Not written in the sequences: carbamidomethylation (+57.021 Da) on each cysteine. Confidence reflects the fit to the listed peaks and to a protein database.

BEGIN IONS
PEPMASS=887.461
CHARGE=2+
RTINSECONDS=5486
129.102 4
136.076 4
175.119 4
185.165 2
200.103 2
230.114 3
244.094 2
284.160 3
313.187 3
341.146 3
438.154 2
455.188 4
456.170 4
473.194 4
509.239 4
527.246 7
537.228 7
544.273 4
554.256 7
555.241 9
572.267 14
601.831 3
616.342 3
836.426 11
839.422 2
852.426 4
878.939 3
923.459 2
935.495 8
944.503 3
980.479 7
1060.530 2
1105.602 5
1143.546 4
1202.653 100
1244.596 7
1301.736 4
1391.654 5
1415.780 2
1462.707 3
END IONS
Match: AGTENVPGIVGYGLAAER, near certain
PTMs: none; Elemental formula: C77H124N22O26; Calculated mass: 1772.9057 Da; Explained intensity: 70%; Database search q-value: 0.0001; Stretches of unproven order: A1-T3, E4-V6, G8-I9, G11-Y12, G13-E17
Peak labels: 175.119 is y1 | 616.342 is y6 | 836.426 is y8 | 935.495 is y9 | 1105.602 is y11 | 1202.653 is y12 | 601.831 is y12++ | 230.114 is b3 | 572.267 is b6 | 839.422 is b9 | 341.146 is b4-H2O | 455.188 is b5-H2O | 456.170 is b5-NH3 | 554.256 is b6-H2O | 555.241 is b6-NH3 | 544.273 is a6 | 244.094 is internal EN | 313.187 is internal GLAA | 136.076 is imm. Y

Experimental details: Protease for the digest: trypsin.